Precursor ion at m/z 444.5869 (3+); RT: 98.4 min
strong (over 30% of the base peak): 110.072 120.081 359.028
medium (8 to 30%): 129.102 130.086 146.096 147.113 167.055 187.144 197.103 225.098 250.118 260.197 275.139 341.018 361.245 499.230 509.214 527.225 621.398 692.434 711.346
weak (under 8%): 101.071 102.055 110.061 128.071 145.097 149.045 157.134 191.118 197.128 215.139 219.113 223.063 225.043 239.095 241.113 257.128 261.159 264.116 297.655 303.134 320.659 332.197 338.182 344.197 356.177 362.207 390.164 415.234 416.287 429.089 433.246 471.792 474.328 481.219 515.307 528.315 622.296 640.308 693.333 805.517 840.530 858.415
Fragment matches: {"y1 +K": 147.11, "y2 +I": 260.20, "y3 +T": 361.25, "y4 +L": 474.33, "y5 +F": 621.40, "y6 +A": 692.43, "y7 +I": 805.52, "y8(2+) +H": 471.79, "y9(2+) +S": 515.31, "b2 +(+26)-EF": 303.13, "b3 +S": 390.16, "b4 +H": 527.23, "b4(2+)": 264.12, "b5 +I": 640.31, "b5(2+)": 320.66, "b6 +A": 711.35, "b6(2+)": 356.18, "b7 +F": 858.42, "y1-H2O": 129.10, "y1-NH3": 130.09, "b4-H2O": 509.21, "b5-H2O": 622.30, "b6-H2O": 693.33, "a1": 128.07, "a2": 275.14, "a4": 499.23, "internal LT-CO": 187.14, "internal AF-CO": 191.12, "internal SH-CO": 197.10, "internal LT-H2O": 197.13, "internal LT": 215.14, "internal AF": 219.11, "internal SH": 225.10, "internal FL": 261.16, "internal IAF": 332.20, "internal SHI": 338.18, "internal FLT-H2O": 344.20, "internal FLT": 362.21, "internal AFLT": 433.25, "immonium E": 102.06, "immonium H": 110.07, "immonium F": 120.08}
Sequences that fit:
1. (+26)-EFSHIAFLTIK 85%
2. none of these 15%
Precursor error: +7.8 ppm | Cleavages seen: 9 of 10 | Protein: Lysosomal protective protein (CTSA, P10619) | Species: Homo sapiens | Observed mass: 1330.739 Da | Order taken from the database: E1-F2

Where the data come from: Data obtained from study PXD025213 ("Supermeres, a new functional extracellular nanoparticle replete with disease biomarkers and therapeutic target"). Sampled organism(s): Homo sapiens. The protease here was trypsin. Tandem mass spectra were obtained on Q Exactive Plus by means of HCD fragmentation.